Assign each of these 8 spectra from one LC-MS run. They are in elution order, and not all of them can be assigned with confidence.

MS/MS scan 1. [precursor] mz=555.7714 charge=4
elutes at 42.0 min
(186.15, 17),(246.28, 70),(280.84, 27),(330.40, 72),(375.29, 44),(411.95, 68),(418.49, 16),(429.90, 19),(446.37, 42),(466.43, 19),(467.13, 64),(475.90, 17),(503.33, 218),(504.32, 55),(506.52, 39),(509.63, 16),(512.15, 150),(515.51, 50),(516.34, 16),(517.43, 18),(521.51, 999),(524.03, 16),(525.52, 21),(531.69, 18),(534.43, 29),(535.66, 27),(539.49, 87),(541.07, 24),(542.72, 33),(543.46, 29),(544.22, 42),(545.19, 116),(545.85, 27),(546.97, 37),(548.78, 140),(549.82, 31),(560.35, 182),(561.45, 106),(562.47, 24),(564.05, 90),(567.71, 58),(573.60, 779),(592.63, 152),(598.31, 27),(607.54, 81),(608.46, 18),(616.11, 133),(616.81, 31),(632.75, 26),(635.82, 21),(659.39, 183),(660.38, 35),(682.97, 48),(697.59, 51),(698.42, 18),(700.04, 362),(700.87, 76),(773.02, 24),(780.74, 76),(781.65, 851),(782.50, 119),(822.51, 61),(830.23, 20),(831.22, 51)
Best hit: [+229.1629]-NAHSATTWS[+27.9949]GQYVGGAEAR
Confidence in the match: possible
Also possible: [+229.1629]-NAHS[+27.9949]ATTWSGQYVGGAEAR, unlikely; [+229.1629]-NAHSAT[+27.9949]TWSGQYVGGAEAR, unlikely; [+229.1629]-NAHSATT[+27.9949]WSGQYVGGAEAR, unlikely
The peaks do not settle the modification site.
Observed mass: 2219.056 Da
Peak assignments for the leading candidate:
(186.15, 17) (?),(246.28, 70) (y2),(280.84, 27) (?),(330.40, 72) (?),(375.29, 44) (y3),(411.95, 68) (?),(418.49, 16) (?),(429.90, 19) (?),(446.37, 42) (y4),(466.43, 19) (?),(467.13, 64) (?),(475.90, 17) (?),(503.33, 218) (y5),(504.32, 55) (?),(506.52, 39) (?),(509.63, 16) (?),(512.15, 150) (?),(515.51, 50) (?),(516.34, 16) (?),(517.43, 18) (?),(521.51, 999) (?),(524.03, 16) (?),(525.52, 21) (?),(531.69, 18) (?),(534.43, 29) (b3-18),(535.66, 27) (?),(539.49, 87) (?),(541.07, 24) (?),(542.72, 33) (?),(543.46, 29) (?),(544.22, 42) (?),(545.19, 116) (?),(545.85, 27) (?),(546.97, 37) (?),(548.78, 140) (?),(549.82, 31) (?),(560.35, 182) (y6),(561.45, 106) (?),(562.47, 24) (?),(564.05, 90) (?),(567.71, 58) (?),(573.60, 779) (?),(592.63, 152) (?),(598.31, 27) (?),(607.54, 81) (b9^2+),(608.46, 18) (?),(616.11, 133) (?),(616.81, 31) (?),(632.75, 26) (?),(635.82, 21) (?),(659.39, 183) (y7),(660.38, 35) (y7 iso1),(682.97, 48) (?),(697.59, 51) (?),(698.42, 18) (?),(700.04, 362) (b11^2+),(700.87, 76) (?),(773.02, 24) (?),(780.74, 76) (?),(781.65, 851) (b12^2+),(782.50, 119) (?),(822.51, 61) (y8),(830.23, 20) (?),(831.22, 51) (?)

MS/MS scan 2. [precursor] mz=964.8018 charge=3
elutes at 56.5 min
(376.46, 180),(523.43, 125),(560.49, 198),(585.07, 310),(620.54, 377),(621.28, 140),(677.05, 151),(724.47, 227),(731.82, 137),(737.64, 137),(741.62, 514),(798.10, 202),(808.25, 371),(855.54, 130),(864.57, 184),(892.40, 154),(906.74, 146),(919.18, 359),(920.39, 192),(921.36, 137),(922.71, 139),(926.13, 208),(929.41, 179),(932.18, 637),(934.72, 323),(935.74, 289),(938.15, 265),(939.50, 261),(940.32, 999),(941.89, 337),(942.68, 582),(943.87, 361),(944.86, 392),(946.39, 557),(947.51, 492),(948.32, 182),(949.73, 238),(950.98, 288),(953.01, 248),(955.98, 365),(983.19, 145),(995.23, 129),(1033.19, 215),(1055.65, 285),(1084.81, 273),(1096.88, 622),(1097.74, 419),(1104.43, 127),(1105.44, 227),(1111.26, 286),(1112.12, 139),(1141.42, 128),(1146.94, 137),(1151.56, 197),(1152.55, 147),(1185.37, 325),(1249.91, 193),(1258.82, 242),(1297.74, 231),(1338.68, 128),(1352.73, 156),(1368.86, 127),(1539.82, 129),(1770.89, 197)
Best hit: [+229.1629]-HQNQDNSDAIELNQDSENSFK[+229.1629] at M+1
Confidence in the match: probable
Chemical formula: C114[13C]8H189N33[15N]2O46
Calculated monoisotopic mass: 2890.3735 Da
Bond coverage: 11 of 20
Observed mass: 2891.384 Da (M+1 peak)
Stretches of unproven order: H1-D8, N13-Q14, S16-E17
Peak assignments:
(376.46, 180) (y1),(523.43, 125) (y2),(560.49, 198) (?),(585.07, 310) (b8^2+),(620.54, 377) (b9^2+),(621.28, 140) (?),(677.05, 151) (b10^2+),(724.47, 227) (y4),(731.82, 137) (?),(737.64, 137) (?),(741.62, 514) (b11^2+),(798.10, 202) (b12^2+),(808.25, 371) (?),(855.54, 130) (?),(864.57, 184) (?),(892.40, 154) (?),(906.74, 146) (?),(919.18, 359) (b14^2+),(920.39, 192) (?),(921.36, 137) (?),(922.71, 139) (?),(926.13, 208) (?),(929.41, 179) (?),(932.18, 637) (?),(934.72, 323) (?),(935.74, 289) (?),(938.15, 265) (?),(939.50, 261) (?),(940.32, 999) (y6),(941.89, 337) (?),(942.68, 582) (?),(943.87, 361) (?),(944.86, 392) (?),(946.39, 557) (?),(947.51, 492) (?),(948.32, 182) (?),(949.73, 238) (?),(950.98, 288) (?),(953.01, 248) (?),(955.98, 365) (?),(983.19, 145) (?),(995.23, 129) (?),(1033.19, 215) (?),(1055.65, 285) (y7),(1084.81, 273) (b17^2+),(1096.88, 622) (?),(1097.74, 419) (?),(1104.43, 127) (?),(1105.44, 227) (?),(1111.26, 286) (?),(1112.12, 139) (?),(1141.42, 128) (b18^2+),(1146.94, 137) (?),(1151.56, 197) (b8-17),(1152.55, 147) (b8-17 iso1),(1185.37, 325) (b19^2+),(1249.91, 193) (?),(1258.82, 242) (b20^2+),(1297.74, 231) (y9),(1338.68, 128) (?),(1352.73, 156) (b10),(1368.86, 127) (?),(1539.82, 129) (y11),(1770.89, 197) (?)

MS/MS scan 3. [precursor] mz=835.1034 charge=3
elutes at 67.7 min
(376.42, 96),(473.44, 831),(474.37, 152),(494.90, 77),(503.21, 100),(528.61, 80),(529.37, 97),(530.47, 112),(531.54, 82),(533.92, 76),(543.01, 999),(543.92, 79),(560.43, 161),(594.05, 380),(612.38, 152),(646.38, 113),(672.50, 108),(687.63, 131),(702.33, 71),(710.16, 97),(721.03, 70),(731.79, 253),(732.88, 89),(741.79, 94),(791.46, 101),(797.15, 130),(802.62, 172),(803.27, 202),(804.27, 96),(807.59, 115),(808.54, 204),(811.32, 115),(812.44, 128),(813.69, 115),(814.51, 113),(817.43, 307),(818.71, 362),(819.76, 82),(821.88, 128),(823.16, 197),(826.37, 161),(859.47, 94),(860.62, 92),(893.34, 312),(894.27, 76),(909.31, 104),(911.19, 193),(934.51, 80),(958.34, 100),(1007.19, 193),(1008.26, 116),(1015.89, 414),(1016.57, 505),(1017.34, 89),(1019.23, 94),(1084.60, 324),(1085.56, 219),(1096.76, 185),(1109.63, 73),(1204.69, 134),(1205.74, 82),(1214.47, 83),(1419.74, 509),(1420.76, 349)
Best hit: [+229.1629]-LQETSDTSLSQPQN[+0.9840]GDVPK[+229.1629]
Confidence in the match: possible
Observed mass: 2502.288 Da
Peak assignments:
(376.42, 96) (y1),(473.44, 831) (y2),(474.37, 152) (y2 iso1),(494.90, 77) (?),(503.21, 100) (?),(528.61, 80) (?),(529.37, 97) (?),(530.47, 112) (?),(531.54, 82) (?),(533.92, 76) (y8-18^2+),(543.01, 999) (y8^2+),(543.92, 79) (?),(560.43, 161) (?),(594.05, 380) (b9-18^2+),(612.38, 152) (?),(646.38, 113) (b10^2+),(672.50, 108) (?),(687.63, 131) (y4),(702.33, 71) (?),(710.16, 97) (?),(721.03, 70) (?),(731.79, 253) (?),(732.88, 89) (?),(741.79, 94) (?),(791.46, 101) (?),(797.15, 130) (?),(802.62, 172) (?),(803.27, 202) (?),(804.27, 96) (?),(807.59, 115) (?),(808.54, 204) (?),(811.32, 115) (?),(812.44, 128) (?),(813.69, 115) (?),(814.51, 113) (?),(817.43, 307) (?),(818.71, 362) (?),(819.76, 82) (?),(821.88, 128) (?),(823.16, 197) (b13^2+),(826.37, 161) (?),(859.47, 94) (y6),(860.62, 92) (?),(893.34, 312) (?),(894.27, 76) (?),(909.31, 104) (b15^2+),(911.19, 193) (?),(934.51, 80) (?),(958.34, 100) (?),(1007.19, 193) (b17-18^2+),(1008.26, 116) (?),(1015.89, 414) (b17^2+),(1016.57, 505) (?),(1017.34, 89) (?),(1019.23, 94) (?),(1084.60, 324) (y8),(1085.56, 219) (y8 iso1),(1096.76, 185) (?),(1109.63, 73) (?),(1204.69, 134) (b9),(1205.74, 82) (b9 iso1),(1214.47, 83) (?),(1419.74, 509) (b11),(1420.76, 349) (b11 iso1)

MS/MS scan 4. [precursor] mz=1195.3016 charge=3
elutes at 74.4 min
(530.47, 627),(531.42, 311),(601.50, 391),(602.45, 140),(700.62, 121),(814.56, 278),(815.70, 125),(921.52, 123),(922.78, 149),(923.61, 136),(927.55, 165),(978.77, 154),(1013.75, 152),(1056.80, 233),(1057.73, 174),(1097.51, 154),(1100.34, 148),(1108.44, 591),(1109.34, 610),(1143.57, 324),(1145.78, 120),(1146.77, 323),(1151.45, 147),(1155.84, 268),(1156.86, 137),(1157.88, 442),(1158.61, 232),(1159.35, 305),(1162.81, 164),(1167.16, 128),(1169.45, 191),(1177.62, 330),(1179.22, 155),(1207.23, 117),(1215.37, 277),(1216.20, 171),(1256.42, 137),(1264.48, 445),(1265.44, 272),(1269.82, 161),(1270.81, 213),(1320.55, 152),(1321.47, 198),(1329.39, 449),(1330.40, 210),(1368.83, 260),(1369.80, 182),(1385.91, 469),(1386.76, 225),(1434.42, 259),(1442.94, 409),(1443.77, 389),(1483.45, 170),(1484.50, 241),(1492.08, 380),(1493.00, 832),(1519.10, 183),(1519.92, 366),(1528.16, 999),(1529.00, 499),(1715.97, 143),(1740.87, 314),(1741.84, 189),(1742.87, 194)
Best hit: [+229.1629]-NHK[+229.1629]EEMSQLTGQN[+0.9840]SGDVNVEINVAPGK[+229.1629]
Confidence in the match: unlikely
Also possible: [+229.1629]-N[+0.9840]HK[+229.1629]EEMSQLTGQNSGDVNVEINVAPGK[+229.1629], unlikely; [+229.1629]-NHK[+229.1629]EEMSQ[+0.9840]LTGQNSGDVNVEINVAPGK[+229.1629], unlikely; [+229.1629]-NHK[+229.1629]EEMSQLTGQNSGDVN[+0.9840]VEINVAPGK[+229.1629], unlikely
The peaks do not settle the modification site.
Observed mass: 3582.883 Da
Peak assignments for the leading candidate:
(530.47, 627) (y3),(531.42, 311) (?),(601.50, 391) (y4),(602.45, 140) (y4 iso1),(700.62, 121) (y5),(814.56, 278) (y6),(815.70, 125) (y6 iso1),(921.52, 123) (b12^2+),(922.78, 149) (?),(923.61, 136) (?),(927.55, 165) (?),(978.77, 154) (?),(1013.75, 152) (b14-18^2+),(1056.80, 233) (y8),(1057.73, 174) (y8 iso1),(1097.51, 154) (?),(1100.34, 148) (?),(1108.44, 591) (b16^2+),(1109.34, 610) (?),(1143.57, 324) (?),(1145.78, 120) (?),(1146.77, 323) (?),(1151.45, 147) (?),(1155.84, 268) (y9),(1156.86, 137) (y9 iso1),(1157.88, 442) (?),(1158.61, 232) (?),(1159.35, 305) (?),(1162.81, 164) (?),(1167.16, 128) (?),(1169.45, 191) (?),(1177.62, 330) (?),(1179.22, 155) (y21^2+),(1207.23, 117) (?),(1215.37, 277) (b18^2+),(1216.20, 171) (?),(1256.42, 137) (?),(1264.48, 445) (b19^2+),(1265.44, 272) (?),(1269.82, 161) (y10),(1270.81, 213) (?),(1320.55, 152) (?),(1321.47, 198) (?),(1329.39, 449) (b20^2+),(1330.40, 210) (?),(1368.83, 260) (y11),(1369.80, 182) (y11 iso1),(1385.91, 469) (b21^2+),(1386.76, 225) (?),(1434.42, 259) (?),(1442.94, 409) (b22^2+ or b8),(1443.77, 389) (?),(1483.45, 170) (b23-18^2+),(1484.50, 241) (?),(1492.08, 380) (?),(1493.00, 832) (?),(1519.10, 183) (b24-18^2+),(1519.92, 366) (?),(1528.16, 999) (b24^2+),(1529.00, 499) (?),(1715.97, 143) (?),(1740.87, 314) (?),(1741.84, 189) (?),(1742.87, 194) (?)

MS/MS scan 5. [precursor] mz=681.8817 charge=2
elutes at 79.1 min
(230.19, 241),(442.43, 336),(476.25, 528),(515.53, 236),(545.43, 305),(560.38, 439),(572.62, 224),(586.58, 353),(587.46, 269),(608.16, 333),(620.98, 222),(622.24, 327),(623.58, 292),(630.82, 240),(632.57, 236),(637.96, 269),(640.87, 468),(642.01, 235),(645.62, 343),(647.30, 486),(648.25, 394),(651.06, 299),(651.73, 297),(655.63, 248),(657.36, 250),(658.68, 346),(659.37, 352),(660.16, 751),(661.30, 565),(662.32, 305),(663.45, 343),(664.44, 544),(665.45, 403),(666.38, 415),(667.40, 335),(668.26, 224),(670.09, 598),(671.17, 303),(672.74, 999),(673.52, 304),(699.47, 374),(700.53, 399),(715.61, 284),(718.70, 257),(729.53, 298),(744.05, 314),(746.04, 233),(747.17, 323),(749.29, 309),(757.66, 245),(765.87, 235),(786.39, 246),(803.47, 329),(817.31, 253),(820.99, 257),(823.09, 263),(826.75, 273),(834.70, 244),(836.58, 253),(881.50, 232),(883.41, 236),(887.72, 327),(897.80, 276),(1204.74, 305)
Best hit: no peptide assigned
Observed mass: 1361.749 Da

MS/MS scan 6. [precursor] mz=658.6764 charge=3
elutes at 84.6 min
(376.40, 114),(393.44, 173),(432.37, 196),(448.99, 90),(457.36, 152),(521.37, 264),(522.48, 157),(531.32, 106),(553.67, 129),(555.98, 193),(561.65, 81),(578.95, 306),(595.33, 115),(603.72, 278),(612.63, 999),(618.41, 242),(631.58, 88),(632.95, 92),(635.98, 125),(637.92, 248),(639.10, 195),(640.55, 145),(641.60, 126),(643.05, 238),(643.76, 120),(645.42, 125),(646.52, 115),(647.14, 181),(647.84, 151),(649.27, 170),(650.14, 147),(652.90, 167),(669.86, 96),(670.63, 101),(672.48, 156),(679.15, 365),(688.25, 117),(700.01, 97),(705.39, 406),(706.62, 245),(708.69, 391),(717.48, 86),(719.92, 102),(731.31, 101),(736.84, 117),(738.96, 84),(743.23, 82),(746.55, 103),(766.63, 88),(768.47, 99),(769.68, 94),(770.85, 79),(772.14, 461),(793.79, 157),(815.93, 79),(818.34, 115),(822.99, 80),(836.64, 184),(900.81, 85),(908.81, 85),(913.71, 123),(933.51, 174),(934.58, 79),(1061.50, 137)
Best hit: [+229.1629]-QISNLQQS[+27.9949]ISDAEQR
Confidence in the match: probable
Chemical formula: C78[13C]4H137N24[15N]O31
Calculated monoisotopic mass: 1973.0017 Da
Bond coverage: 11 of 14
Observed mass: 1973.007 Da
Stretches of unproven order: Q1-S3, D11-A12
Peak assignments:
(376.40, 114) (?),(393.44, 173) (?),(432.37, 196) (y3),(448.99, 90) (?),(457.36, 152) (?),(521.37, 264) (b7^2+),(522.48, 157) (?),(531.32, 106) (y9^2+),(553.67, 129) (?),(555.98, 193) (?),(561.65, 81) (?),(578.95, 306) (b8^2+),(595.33, 115) (y10^2+),(603.72, 278) (?),(612.63, 999) (?),(618.41, 242) (y5),(631.58, 88) (?),(632.95, 92) (?),(635.98, 125) (?),(637.92, 248) (?),(639.10, 195) (?),(640.55, 145) (?),(641.60, 126) (?),(643.05, 238) (?),(643.76, 120) (?),(645.42, 125) (?),(646.52, 115) (?),(647.14, 181) (?),(647.84, 151) (?),(649.27, 170) (?),(650.14, 147) (?),(652.90, 167) (?),(669.86, 96) (?),(670.63, 101) (?),(672.48, 156) (b4),(679.15, 365) (b10^2+),(688.25, 117) (?),(700.01, 97) (?),(705.39, 406) (y6),(706.62, 245) (?),(708.69, 391) (y12^2+),(717.48, 86) (?),(719.92, 102) (?),(731.31, 101) (?),(736.84, 117) (?),(738.96, 84) (?),(743.23, 82) (?),(746.55, 103) (?),(766.63, 88) (?),(768.47, 99) (?),(769.68, 94) (?),(770.85, 79) (?),(772.14, 461) (b12^2+),(793.79, 157) (?),(815.93, 79) (?),(818.34, 115) (?),(822.99, 80) (?),(836.64, 184) (b13^2+),(900.81, 85) (b14^2+),(908.81, 85) (?),(913.71, 123) (b6),(933.51, 174) (y8),(934.58, 79) (y8 iso1),(1061.50, 137) (y9)

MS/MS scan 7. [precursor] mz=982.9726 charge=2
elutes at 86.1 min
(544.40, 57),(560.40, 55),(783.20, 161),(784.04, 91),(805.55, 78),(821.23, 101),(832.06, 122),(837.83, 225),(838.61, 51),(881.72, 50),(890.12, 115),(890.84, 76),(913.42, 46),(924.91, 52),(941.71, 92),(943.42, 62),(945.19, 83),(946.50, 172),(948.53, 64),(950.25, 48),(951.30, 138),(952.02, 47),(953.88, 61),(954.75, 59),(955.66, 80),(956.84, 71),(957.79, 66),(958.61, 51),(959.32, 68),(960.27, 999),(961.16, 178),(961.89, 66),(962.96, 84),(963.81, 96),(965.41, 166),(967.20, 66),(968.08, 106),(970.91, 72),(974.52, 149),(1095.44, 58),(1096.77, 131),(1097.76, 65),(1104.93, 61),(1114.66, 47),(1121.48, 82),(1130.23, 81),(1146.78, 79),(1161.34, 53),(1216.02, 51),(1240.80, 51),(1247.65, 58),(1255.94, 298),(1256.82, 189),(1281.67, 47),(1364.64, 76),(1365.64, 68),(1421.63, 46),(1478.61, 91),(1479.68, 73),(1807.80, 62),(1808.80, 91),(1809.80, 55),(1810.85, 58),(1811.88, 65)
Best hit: [+229.1629]-GSLGGGFSS[+27.9949]GGFSGGSFSR
Confidence in the match: unlikely
Also possible: [+229.1629]-GSLGGGFS[+27.9949]SGGFSGGSFSR, unlikely
The peaks do not settle the modification site.
Observed mass: 1963.931 Da
Peak assignments for the leading candidate:
(544.40, 57) (b4),(560.40, 55) (?),(783.20, 161) (?),(784.04, 91) (?),(805.55, 78) (b7),(821.23, 101) (?),(832.06, 122) (?),(837.83, 225) (?),(838.61, 51) (?),(881.72, 50) (?),(890.12, 115) (?),(890.84, 76) (?),(913.42, 46) (?),(924.91, 52) (?),(941.71, 92) (?),(943.42, 62) (?),(945.19, 83) (?),(946.50, 172) (?),(948.53, 64) (?),(950.25, 48) (?),(951.30, 138) (?),(952.02, 47) (?),(953.88, 61) (?),(954.75, 59) (?),(955.66, 80) (?),(956.84, 71) (?),(957.79, 66) (?),(958.61, 51) (?),(959.32, 68) (?),(960.27, 999) (?),(961.16, 178) (?),(961.89, 66) (?),(962.96, 84) (?),(963.81, 96) (?),(965.41, 166) (?),(967.20, 66) (?),(968.08, 106) (?),(970.91, 72) (?),(974.52, 149) (?),(1095.44, 58) (?),(1096.77, 131) (?),(1097.76, 65) (?),(1104.93, 61) (?),(1114.66, 47) (?),(1121.48, 82) (b11),(1130.23, 81) (?),(1146.78, 79) (?),(1161.34, 53) (?),(1216.02, 51) (?),(1240.80, 51) (?),(1247.65, 58) (?),(1255.94, 298) (?),(1256.82, 189) (?),(1281.67, 47) (?),(1364.64, 76) (y14),(1365.64, 68) (y14 iso1),(1421.63, 46) (y15),(1478.61, 91) (y16),(1479.68, 73) (y16 iso1),(1807.80, 62) (?),(1808.80, 91) (?),(1809.80, 55) (?),(1810.85, 58) (?),(1811.88, 65) (?)

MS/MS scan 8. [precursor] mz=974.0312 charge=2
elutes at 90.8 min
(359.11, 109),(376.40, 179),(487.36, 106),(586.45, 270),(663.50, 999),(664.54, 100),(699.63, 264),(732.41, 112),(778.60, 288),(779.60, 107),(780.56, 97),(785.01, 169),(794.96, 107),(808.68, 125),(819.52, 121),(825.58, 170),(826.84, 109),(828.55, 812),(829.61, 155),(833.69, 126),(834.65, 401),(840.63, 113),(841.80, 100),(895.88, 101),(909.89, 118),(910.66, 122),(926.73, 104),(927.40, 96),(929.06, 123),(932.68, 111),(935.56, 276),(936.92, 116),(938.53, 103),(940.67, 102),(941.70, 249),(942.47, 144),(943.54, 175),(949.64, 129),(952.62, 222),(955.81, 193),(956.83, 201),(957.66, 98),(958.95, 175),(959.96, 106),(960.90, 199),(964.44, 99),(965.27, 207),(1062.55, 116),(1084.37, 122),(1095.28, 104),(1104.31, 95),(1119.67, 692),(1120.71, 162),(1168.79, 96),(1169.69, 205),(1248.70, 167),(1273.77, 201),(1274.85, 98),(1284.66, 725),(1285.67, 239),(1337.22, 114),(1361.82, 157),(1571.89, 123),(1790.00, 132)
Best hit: [+229.1629]-EQVLEPMLN[+0.9840]GTEK[+229.1629]
Confidence in the match: confident
Chemical formula: C79[13C]8H145N17[15N]2O28S
Calculated monoisotopic mass: 1946.0436 Da
Bond coverage: 8 of 12
Observed mass: 1946.048 Da
Stretches of unproven order: P6-L8, G10-E12
Peak assignments:
(359.11, 109) (?),(376.40, 179) (y1),(487.36, 106) (b2),(586.45, 270) (b3),(663.50, 999) (y4),(664.54, 100) (y4 iso1),(699.63, 264) (b4),(732.41, 112) (?),(778.60, 288) (y5),(779.60, 107) (y5 iso1),(780.56, 97) (?),(785.01, 169) (?),(794.96, 107) (y12^2+),(808.68, 125) (?),(819.52, 121) (?),(825.58, 170) (?),(826.84, 109) (?),(828.55, 812) (b5),(829.61, 155) (b5 iso1),(833.69, 126) (?),(834.65, 401) (?),(840.63, 113) (?),(841.80, 100) (?),(895.88, 101) (?),(909.89, 118) (?),(910.66, 122) (?),(926.73, 104) (?),(927.40, 96) (?),(929.06, 123) (?),(932.68, 111) (?),(935.56, 276) (?),(936.92, 116) (?),(938.53, 103) (?),(940.67, 102) (?),(941.70, 249) (?),(942.47, 144) (?),(943.54, 175) (?),(949.64, 129) (?),(952.62, 222) (?),(955.81, 193) (?),(956.83, 201) (?),(957.66, 98) (?),(958.95, 175) (?),(959.96, 106) (?),(960.90, 199) (?),(964.44, 99) (?),(965.27, 207) (parent-18^2+),(1062.55, 116) (?),(1084.37, 122) (?),(1095.28, 104) (?),(1104.31, 95) (?),(1119.67, 692) (y8),(1120.71, 162) (y8 iso1),(1168.79, 96) (?),(1169.69, 205) (b8),(1248.70, 167) (y9),(1273.77, 201) (?),(1274.85, 98) (?),(1284.66, 725) (b9),(1285.67, 239) (b9 iso1),(1337.22, 114) (?),(1361.82, 157) (y10),(1571.89, 123) (b12),(1790.00, 132) (?)

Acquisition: This one is from Mus musculus. Sample conditions: strain: CL4 TCR transgenic BALB/c; material: CD8+ cytotoxic T cells; medium: IL-2 medium; extract: streptavidin pull-down of APEX2 biotinylated proteins. The enzyme used for digestion was trypsin. The instrument was Orbitrap Fusion, and the fragmentation method was CID. Fragment m/z values are accurate only to about 0.5.